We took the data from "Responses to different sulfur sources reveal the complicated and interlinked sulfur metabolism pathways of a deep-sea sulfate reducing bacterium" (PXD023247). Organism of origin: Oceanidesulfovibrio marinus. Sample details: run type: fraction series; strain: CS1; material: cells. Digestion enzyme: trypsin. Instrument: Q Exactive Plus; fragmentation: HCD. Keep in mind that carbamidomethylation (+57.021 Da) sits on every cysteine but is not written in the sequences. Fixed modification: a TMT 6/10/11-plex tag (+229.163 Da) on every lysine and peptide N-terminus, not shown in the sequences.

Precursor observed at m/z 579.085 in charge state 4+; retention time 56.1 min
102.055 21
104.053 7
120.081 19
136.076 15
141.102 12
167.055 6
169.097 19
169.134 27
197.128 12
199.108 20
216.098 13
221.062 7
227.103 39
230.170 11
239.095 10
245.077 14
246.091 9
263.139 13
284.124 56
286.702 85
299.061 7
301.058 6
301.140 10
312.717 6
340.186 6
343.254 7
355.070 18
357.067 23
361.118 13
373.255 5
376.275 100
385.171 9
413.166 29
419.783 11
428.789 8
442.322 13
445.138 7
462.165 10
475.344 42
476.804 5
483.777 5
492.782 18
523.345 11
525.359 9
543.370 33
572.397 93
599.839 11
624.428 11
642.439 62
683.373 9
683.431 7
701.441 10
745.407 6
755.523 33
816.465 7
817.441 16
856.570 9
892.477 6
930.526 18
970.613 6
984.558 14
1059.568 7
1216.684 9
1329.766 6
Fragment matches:
376.275,y1
475.344,y2
572.397,y3
286.702,y3 2+
701.441,y4
816.465,y5
984.558,y7
492.782,y7 2+
343.254,b1
442.322,b2
543.370,b3
642.439,b4
755.523,b5
856.570,b6
970.613,b7
1216.684,b9
1329.766,b10
683.431,y4-H2O
483.777,y7-H2O 2+
525.359,b3-H2O
624.428,b4-H2O
141.102,internal PA-CO
169.097,internal PA
169.134,internal PV-CO
197.128,internal PV
199.108,internal EP-CO
216.098,internal TN
227.103,internal EP
245.077,internal DE
246.091,internal NM
284.124,internal PAD
361.118,internal NMD
413.166,internal PADE
462.165,internal TNMD
102.055,imm. E
104.053,imm. M
230.170,whole tag
Call: LVTVLTNMDLPADEPVK
Assignment confidence: 0.99
Formula: C98[13C]8H179N21[15N]2O31S; Explained intensity: 76%